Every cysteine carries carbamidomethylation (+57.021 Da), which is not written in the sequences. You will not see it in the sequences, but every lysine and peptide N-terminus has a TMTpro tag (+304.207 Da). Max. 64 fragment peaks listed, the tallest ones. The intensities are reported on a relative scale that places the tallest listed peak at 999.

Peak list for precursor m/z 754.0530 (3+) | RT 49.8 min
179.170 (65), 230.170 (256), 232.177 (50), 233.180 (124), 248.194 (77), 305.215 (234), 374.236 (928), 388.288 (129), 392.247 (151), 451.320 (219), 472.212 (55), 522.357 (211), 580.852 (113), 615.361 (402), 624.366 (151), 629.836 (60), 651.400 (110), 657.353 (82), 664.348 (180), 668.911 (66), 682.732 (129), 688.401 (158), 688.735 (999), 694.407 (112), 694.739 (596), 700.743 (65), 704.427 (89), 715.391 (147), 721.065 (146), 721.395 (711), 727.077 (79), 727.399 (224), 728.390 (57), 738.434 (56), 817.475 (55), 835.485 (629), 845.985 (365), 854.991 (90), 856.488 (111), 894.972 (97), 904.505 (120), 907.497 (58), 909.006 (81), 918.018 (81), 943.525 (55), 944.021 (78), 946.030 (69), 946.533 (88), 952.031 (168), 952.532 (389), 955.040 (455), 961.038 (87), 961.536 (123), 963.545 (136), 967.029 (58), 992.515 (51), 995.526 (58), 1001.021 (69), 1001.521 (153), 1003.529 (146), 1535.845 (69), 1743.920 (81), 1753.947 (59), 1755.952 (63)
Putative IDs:
1. S[Phospho]PGEAKS[Phospho]PSEAK (0.99)
PTMs: phosphorylation on S1 and phosphorylation on S7; Chemical formula: C73[13C]21H159N17[15N]6O35P2; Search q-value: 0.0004; Source protein: Neurofilament heavy polypeptide (Nefh, P19246); Residues whose order the peaks leave open: P2-K6
Peak assignments:
m/z 721.395: p-H3PO4^3
m/z 835.485: y5
m/z 845.985: y11-H3PO4^2
m/z 305.215: tag ion
m/z 451.320: y1
m/z 522.357: y2
m/z 664.348: b7-H3PO4^2
m/z 904.505: y6-H3PO4
m/z 580.852: b6-H3PO4^2
m/z 651.400: y3
m/z 894.972: y11^2
m/z 704.427: y8-H3PO4^2
m/z 657.353: b4-H3PO4
m/z 668.911: y7-H3PO4^2
m/z 629.836: b6^2
m/z 728.390: b5-H3PO4
m/z 738.434: y4
m/z 472.212: b1
m/z 817.475: y5-H2O

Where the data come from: Sampled organism(s): Mus musculus. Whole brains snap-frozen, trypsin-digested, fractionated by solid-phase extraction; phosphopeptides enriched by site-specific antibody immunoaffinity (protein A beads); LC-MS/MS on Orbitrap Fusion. Recorded for this sample: material: whole brain; time: postnatal day 21; extract: phosphopeptide immunoaffinity enrichment. The digesting enzyme was trypsin. Instrument = Orbitrap Fusion; fragmentation = HCD.